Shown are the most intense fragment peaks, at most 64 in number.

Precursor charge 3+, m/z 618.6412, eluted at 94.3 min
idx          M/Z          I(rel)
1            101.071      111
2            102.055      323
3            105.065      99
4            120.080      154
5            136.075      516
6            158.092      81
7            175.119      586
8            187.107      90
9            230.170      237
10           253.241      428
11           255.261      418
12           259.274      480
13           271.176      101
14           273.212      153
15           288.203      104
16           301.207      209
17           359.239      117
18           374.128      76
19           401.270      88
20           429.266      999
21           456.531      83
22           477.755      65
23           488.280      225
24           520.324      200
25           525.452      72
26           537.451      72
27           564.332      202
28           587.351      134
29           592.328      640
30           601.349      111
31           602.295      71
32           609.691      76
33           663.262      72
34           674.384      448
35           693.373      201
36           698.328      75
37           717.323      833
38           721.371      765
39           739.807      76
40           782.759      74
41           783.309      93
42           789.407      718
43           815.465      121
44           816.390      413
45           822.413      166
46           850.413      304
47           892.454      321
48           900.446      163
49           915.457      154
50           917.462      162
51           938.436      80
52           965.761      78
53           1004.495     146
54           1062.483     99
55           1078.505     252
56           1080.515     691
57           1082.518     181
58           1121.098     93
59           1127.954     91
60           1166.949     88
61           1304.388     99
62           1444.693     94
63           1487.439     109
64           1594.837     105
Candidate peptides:
1. [TMT6plex]-AQYEESQDSVEALR (confident)
Mods: a TMT 6/10/11-plex tag on the N-terminus; Theoretical neutral mass: 1852.9006 Da; Explained intensity: 54%; Bonds covered: 13 of 13; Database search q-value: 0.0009; Neutral mass: 1852.902 Da; Residues whose order the peaks leave open: none
Fragment annotation:
- 101.071: imm Q
- 102.055: imm E
- 136.075: imm Y
- 158.092: y(1)-17
- 175.119: y(1)
- 187.107: int SV
- 230.170: tag ion
- 271.176: y(2)-17
- 273.212: a(1)
- 288.203: y(2)
- 301.207: b(1)
- 359.239: y(3)
- 401.270: a(2)
- 429.266: b(2)
- 488.280: y(4)
- 564.332: a(3)
- 587.351: y(5)
- 592.328: b(3)
- 674.384: y(6)
- 693.373: a(4)
- 721.371: b(4)
- 789.407: y(7)
- 822.413: a(5)
- 850.413: b(5)
- 900.446: y(8)-17
- 917.462: y(8)
- 1004.495: y(9)

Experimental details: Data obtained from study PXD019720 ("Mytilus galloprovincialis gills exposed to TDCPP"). This sample is of Mytilus galloprovincialis origin. The sample: run type: fraction series; material: gills; mixed conditions: control, solvent control (acetone) and TDCPP 10 µg/L at 7 and 28 days; extract: high pH reversed-phase peptide fraction; fraction: fraction 1. Cleaved with trypsin. For these measurements the instrument was LTQ Orbitrap Elite.